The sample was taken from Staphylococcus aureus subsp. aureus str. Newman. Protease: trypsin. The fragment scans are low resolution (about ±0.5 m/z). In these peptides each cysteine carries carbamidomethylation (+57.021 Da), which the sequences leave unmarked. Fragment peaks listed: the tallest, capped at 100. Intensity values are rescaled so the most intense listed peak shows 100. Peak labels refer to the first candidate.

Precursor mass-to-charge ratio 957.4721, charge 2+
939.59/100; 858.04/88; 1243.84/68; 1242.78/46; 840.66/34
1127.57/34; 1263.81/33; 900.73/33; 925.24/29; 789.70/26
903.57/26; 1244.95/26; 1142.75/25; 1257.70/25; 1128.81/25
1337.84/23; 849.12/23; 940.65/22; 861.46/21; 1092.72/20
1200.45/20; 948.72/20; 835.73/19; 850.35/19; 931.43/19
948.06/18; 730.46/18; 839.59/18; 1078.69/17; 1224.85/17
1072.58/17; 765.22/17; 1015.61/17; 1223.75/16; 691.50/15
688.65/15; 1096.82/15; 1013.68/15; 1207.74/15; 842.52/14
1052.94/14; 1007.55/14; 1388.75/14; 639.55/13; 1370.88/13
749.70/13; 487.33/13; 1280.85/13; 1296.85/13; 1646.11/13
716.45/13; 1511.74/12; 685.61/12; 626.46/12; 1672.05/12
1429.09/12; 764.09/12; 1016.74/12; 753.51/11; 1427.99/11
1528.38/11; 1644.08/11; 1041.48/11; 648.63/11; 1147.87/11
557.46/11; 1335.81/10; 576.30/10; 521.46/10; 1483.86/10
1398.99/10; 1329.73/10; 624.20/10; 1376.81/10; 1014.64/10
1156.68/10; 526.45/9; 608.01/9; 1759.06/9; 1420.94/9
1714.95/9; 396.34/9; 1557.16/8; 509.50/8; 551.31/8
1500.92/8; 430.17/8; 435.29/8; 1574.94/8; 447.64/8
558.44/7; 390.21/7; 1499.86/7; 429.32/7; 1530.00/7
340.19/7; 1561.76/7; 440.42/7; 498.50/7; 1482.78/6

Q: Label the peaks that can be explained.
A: [(340.19, "y3"), (487.33, "y4"), (730.46, "y6"), (1013.68, "y8"), (1142.75, "y9"), (1257.70, "y10"), (1370.88, "y11"), (1714.95, "y14"), (858.04, "y14++"), (1574.94, "b13"), (498.50, "y8-H2O++"), (1511.74, "y13-NH3"), (948.72, "p-H2O++"), (1014.64, "y8 13C")]

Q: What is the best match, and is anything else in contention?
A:
  AQWGTLDEFK[+8.0142]NEFANK[+8.0142] (confidence 0.99)